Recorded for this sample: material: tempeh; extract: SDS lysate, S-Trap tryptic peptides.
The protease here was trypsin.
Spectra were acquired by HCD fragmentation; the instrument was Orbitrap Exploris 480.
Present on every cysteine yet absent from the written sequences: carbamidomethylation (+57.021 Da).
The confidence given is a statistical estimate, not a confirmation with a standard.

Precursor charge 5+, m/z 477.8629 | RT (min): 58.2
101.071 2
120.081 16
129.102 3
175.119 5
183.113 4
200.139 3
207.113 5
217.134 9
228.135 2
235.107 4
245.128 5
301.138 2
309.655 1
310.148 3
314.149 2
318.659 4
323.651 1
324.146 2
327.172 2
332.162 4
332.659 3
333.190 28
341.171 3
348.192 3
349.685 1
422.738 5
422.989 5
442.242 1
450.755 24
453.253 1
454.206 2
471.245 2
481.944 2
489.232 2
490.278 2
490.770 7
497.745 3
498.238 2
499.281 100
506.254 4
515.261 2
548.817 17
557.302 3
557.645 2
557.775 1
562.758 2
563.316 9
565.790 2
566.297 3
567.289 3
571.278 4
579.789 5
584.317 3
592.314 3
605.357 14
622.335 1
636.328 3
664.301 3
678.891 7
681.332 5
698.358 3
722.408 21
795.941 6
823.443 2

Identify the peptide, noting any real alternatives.
QVKNNNPFSFLVPPKESQRR - 0.99

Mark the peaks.
499.281 [y8++] | 333.190 [y8+++] | 450.755 [y7++] | 722.408 [y12++] | 548.817 [y9++] | 120.081 [imm. F] | 605.357 [y10++] | 217.134 [internal PF-CO] | 563.316 [y14+++] | 678.891 [y11++] | 490.770 [y8-NH3++] | 795.941 [y13++] | 681.332 [b6-NH3] | 579.789 [b10-H2O++] | 207.113 [internal FS-CO] | 245.128 [internal PF] | 175.119 [y1] | 235.107 [internal FS] | 506.254 [b9-H2O++] | 332.162 [internal PFS] | 592.314 [internal PFSFL] | 348.192 [internal SFL] | 567.289 [b5-NH3] | 584.317 [b5] | 636.328 [b11-H2O++] | 341.171 [b6-NH3++] | 200.139 [a2] | 698.358 [b6] | 490.278 [y8-H2O++] | 515.261 [b9++] | 314.149 [internal PFS-H2O] | 481.944 [y12+++] | 228.135 [b2] | 101.071 [a1] | 442.242 [y7-NH3++] | 349.685 [b6++]